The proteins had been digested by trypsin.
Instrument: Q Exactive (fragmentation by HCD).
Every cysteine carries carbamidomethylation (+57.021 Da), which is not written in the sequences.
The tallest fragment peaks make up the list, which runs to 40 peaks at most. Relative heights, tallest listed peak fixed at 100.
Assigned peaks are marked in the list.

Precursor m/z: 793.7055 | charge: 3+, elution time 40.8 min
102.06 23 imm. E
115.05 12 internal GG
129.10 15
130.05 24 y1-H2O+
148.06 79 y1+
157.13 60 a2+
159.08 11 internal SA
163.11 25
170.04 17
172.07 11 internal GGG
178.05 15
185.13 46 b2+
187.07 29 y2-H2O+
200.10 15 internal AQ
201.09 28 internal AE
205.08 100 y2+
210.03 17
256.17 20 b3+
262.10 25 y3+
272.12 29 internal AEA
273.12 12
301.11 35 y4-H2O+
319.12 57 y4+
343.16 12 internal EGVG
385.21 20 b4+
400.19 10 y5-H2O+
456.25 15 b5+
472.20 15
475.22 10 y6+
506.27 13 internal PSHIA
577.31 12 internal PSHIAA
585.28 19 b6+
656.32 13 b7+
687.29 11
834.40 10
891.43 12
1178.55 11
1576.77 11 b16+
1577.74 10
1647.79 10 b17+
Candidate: AIAEAEAQSAEPSHIAAQEGVGGGE
Match confidence: 99%
Alternative assignments: none close
Modifications: none
Elemental formula: C98H155N29O40
Monoisotopic mass: 2378.0986 Da
Explained intensity: 82%
Cleavages seen: 13 of 24
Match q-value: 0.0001
Precursor neutral mass: 2378.095 Da